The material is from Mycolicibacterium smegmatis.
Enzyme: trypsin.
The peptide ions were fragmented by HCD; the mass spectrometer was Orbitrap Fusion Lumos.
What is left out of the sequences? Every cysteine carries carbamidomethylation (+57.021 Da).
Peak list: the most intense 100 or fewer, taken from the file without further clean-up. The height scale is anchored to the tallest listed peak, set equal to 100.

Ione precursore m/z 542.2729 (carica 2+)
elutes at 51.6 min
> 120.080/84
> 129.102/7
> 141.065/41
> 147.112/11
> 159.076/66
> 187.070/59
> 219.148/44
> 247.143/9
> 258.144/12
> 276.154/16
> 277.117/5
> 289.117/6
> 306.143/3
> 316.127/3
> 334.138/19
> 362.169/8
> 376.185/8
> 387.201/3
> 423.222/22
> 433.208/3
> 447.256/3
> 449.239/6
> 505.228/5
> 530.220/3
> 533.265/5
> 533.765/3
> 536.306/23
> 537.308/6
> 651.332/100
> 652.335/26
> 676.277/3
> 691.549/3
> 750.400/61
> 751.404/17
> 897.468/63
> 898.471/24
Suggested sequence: GEFVDLFEK
Probability correct: 99%
Molecular formula: C51H74N10O16
Calculated mass: 1082.5284 Da
Error: +2.6 ppm
Matched intensity: 92%
Precursor neutral mass: 1082.531 Da
Fragment matches:
- Imm-F, 120.08
- y1-H2O, 129.10
- y1, 147.11
- a2, 159.08
- b2, 187.07
- internal FV-CO, 219.15
- internal FV, 247.14
- y2-H2O, 258.14
- y2, 276.15
- internal EF, 277.12
- a3, 306.14
- b3-H2O, 316.13
- b3, 334.14
- internal FVD, 362.17
- internal EFV, 376.19
- y3, 423.22
- b4, 433.21
- y7^2, 449.24
- internal DLFE, 505.23
- b5-H2O, 530.22
- p-H2O^2, 533.27
- p-H2O^2 M+1, 533.77
- y4, 536.31
- y4 M+1, 537.31
- y5, 651.33
- y5 M+1, 652.34
- y6, 750.40
- y6 M+1, 751.40
- y7, 897.47
- y7 M+1, 898.47